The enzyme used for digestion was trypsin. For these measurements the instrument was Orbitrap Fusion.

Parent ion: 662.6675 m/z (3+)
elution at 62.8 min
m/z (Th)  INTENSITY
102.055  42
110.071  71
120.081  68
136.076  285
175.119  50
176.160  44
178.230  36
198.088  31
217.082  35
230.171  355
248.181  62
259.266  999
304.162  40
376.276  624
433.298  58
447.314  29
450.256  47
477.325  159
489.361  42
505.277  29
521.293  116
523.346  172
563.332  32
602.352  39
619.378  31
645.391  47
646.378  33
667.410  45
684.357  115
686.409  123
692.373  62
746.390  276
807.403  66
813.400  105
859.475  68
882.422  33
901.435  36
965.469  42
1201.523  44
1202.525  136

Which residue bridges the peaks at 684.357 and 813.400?
Observed difference: 129.043. Matching residue: glutamate (E). Residue mass: 129.043.

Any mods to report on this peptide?
Affirmative: a TMT 6/10/11-plex tag on the N-terminus and a TMT 6/10/11-plex tag on K13.

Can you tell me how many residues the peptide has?
The peptide is 13 residues long.

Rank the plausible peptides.
[+229.1629]-GYAYESEGDVYFK[+229.1629] (very strong, 99%)

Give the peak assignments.
y1 at 376.276, whole tag at 230.171, imm. Y at 136.076, y2 at 523.346, y3 at 686.409, b3 at 521.293, b4 at 684.357, b5 at 813.400, imm. F at 120.081, b2 at 450.256, b9 at 1201.523, imm. E at 102.055, b6-H2O at 882.422

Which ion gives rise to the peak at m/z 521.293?
The peak at m/z 521.293 is b3: the first 3 residues (GYA), charge 1+.

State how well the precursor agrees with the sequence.
Calculated m/z: 662.6681; error: -0.9 ppm.

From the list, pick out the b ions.
b2, b3, b4, b5 and b9.